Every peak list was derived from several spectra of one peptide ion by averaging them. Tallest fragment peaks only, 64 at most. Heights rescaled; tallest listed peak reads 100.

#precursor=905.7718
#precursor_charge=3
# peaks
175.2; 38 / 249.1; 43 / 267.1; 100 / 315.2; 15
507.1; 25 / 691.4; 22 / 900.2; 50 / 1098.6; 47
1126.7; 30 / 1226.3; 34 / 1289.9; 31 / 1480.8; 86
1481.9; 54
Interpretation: HESSVTSLAWHPNNIYLATSSTDGK (0.60)
Peak identities: b2-H2O at 249.1 | b2 at 267.1 | y5 at 507.1 | p-H2O+++ at 900.2 | b10 at 1098.6 | y24++ at 1289.9 | y14 at 1480.8 | y14 iso1 at 1481.9

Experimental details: Sample: Zea mays. Fragmentation by HCD. Expect fragment mass errors of up to 0.5 m/z.